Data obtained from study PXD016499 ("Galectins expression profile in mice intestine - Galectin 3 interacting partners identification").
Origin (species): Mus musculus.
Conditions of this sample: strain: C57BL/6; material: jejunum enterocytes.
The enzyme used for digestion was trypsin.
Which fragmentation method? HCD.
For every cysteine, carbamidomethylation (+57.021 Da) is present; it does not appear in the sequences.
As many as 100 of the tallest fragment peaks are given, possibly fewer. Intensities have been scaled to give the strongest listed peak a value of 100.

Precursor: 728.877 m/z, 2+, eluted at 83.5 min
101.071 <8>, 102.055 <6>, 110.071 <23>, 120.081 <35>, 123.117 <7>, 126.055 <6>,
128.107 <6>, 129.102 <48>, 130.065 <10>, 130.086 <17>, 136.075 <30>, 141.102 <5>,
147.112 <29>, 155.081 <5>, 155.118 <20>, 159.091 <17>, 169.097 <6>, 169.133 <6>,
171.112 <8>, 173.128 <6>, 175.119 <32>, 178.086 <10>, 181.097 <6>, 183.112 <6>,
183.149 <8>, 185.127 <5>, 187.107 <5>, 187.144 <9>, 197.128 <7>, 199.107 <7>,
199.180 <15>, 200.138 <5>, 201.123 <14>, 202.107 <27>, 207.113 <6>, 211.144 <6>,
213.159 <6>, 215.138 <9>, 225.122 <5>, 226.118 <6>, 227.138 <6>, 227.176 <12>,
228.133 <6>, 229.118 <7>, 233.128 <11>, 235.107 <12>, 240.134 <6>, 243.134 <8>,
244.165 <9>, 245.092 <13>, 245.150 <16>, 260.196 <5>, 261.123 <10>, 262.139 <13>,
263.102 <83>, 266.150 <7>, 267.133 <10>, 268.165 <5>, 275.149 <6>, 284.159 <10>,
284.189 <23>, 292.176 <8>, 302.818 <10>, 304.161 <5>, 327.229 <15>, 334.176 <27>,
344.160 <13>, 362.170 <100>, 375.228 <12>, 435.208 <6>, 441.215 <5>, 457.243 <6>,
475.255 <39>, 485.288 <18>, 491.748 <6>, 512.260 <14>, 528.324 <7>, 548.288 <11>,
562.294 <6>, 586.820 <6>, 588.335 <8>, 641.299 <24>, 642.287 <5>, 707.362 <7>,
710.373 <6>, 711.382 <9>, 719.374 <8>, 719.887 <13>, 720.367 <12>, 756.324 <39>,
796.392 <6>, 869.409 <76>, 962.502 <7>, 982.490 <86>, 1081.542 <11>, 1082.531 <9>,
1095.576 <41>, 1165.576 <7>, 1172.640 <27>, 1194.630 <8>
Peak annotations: b(3) (362.170), y(8) (982.490), b(2) (263.102), y(7) (869.409), y(9) (1095.576), y(6) (756.324), b(4) (475.255), y(1) (175.119), imm. Y (136.075), a(3) (334.176), y(5) (641.299), imm. H (110.071), int. II-28 (199.180), int. LD-28 (201.123), y(4) (512.260), b(3)-18 (344.160), b(2)-18 (245.092), int. II (227.176), precursor-17^2 (720.367), a(2) (235.107), y(9)^2 (548.288), a(1) (178.086), b(5) (588.335), int. LD (229.118), int. VI (213.159), y(8)^2 (491.748), b(4)-18 (457.243), imm. E (102.055), y(7)^2 (435.208), y(3) (441.215), y(2) (304.161)
Matches:
#1 [Acetyl]-YGVIILDEAHER, probability 0.80
#2 anything else, probability 0.20
Precursor neutral mass: 1455.739 Da